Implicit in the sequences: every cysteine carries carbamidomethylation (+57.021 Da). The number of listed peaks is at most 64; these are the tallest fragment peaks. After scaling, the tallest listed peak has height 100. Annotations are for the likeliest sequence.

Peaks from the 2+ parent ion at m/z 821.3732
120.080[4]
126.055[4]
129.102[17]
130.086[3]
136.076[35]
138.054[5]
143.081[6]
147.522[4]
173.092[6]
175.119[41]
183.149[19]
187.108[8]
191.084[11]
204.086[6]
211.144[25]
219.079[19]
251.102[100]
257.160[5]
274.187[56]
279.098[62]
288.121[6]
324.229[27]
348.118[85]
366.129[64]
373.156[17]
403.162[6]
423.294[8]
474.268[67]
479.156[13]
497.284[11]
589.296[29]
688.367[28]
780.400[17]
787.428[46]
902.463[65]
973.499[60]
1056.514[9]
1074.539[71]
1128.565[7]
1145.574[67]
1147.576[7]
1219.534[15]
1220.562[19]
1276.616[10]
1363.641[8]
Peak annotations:
175.12: y1+
274.19: y2+
474.27: y4+
589.30: y5+
688.37: y6+
787.43: y7+
902.46: y8+
973.50: y9+
1074.54: y10+
1145.57: y11+
1276.62: y12+
1363.64: y13+
279.10: b2+
366.13: b3+
257.16: y2-NH3+
1056.51: y10-H2O+
1128.57: y11-NH3+
348.12: b3-H2O+
479.16: b4-H2O+
251.10: a2+
173.09: internal AT
191.08: internal SM-CO
219.08: internal SM
288.12: internal TAD
136.08: imm(Y)
Ranking:
- DYSMATADVVDAEVR: 99%
PTMs: none; Elemental formula: C68H108N18O27S; Calculated mass: 1640.7352 Da; Explained intensity: 81%; Precursor neutral mass: 1640.732 Da

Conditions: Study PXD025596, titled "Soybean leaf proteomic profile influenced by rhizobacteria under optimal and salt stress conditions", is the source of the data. Biological source: Glycine max. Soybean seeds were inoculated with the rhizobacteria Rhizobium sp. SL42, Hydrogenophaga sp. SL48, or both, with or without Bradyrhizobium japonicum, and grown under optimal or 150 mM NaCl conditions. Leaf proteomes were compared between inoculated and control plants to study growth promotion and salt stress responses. Recorded for this sample: material: leaf; setting: growth chamber, vermiculite; time: 28 days after planting. The protease used was trypsin. The instrument used was Q Exactive HF.